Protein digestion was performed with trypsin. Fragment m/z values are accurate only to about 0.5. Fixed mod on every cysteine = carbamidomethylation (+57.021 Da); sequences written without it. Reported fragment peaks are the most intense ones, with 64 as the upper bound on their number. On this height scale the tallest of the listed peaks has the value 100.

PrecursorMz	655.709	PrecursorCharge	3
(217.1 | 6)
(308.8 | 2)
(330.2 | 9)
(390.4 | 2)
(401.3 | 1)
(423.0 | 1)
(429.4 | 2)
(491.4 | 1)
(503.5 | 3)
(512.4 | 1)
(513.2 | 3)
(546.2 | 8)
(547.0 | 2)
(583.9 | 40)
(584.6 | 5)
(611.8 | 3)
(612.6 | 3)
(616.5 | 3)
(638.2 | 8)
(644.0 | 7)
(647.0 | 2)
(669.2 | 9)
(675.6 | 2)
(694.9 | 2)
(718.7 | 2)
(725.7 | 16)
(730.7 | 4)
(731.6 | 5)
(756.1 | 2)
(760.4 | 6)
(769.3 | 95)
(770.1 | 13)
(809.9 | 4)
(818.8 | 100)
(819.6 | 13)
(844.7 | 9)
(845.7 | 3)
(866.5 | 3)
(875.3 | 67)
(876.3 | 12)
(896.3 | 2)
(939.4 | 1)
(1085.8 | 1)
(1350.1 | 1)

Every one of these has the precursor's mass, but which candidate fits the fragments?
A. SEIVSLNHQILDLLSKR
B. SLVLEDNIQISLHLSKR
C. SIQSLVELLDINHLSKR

A (SEIVSLNHQILDLLSKR). Tally of matched b and y ions: 21 for A, 5 for B and 9 for C.

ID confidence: confident
Matched peaks: 390.4 [y3], 503.5 [y4], 616.5 [y5], 731.6 [y6], 844.7 [y7], 1085.8 [y9], 669.2 [y11++], 725.7 [y12++], 769.3 [y13++], 513.2 [y13+++], 818.8 [y14++], 546.2 [y14+++], 875.3 [y15++], 583.9 [y15+++], 217.1 [b2], 330.2 [b3], 429.4 [b4], 675.6 [b12++], 845.7 [y7 13C]